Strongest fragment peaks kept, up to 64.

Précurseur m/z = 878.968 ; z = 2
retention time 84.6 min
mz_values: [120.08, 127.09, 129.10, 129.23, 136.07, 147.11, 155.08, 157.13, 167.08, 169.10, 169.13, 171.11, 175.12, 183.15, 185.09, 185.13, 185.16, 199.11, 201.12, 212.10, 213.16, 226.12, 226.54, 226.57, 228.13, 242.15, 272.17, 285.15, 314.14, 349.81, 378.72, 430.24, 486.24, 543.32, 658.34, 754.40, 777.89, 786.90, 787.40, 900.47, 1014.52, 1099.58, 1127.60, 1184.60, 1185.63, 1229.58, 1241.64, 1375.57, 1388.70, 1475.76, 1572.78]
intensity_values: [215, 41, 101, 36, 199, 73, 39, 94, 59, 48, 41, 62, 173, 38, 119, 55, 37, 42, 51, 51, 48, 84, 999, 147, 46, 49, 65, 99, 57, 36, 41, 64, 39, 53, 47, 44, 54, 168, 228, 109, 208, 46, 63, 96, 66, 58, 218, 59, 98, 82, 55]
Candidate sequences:
- LAPSFGGINLEDISAPR	low, 50%
- IAPSFGGINLEDISAPR	low, 50%
Assignments (first sequence): 120.08 imm. F | 157.13 a2 | 167.08 int(PS-18) | 169.10 int(AP) | 171.11 int(GI) | 175.12 y1 | 185.09 int(PS) | 185.13 b2 | 201.12 int(IS) | 228.13 int(IN) | 272.17 y2 | 285.15 int(GIN) | 430.24 y4 | 543.32 y5 | 658.34 y6 | 777.89 y15-18^2 | 786.90 y15^2 | 787.40 y7 | 900.47 y8 | 1014.52 y9 | 1099.58 b11 | 1127.60 y10 | 1184.60 y11 | 1241.64 y12 | 1388.70 y13 | 1475.76 y14 | 1572.78 y15

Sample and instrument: Cleaved with trypsin. Mass spectrometer Orbitrap Exploris 480, fragmentation HCD.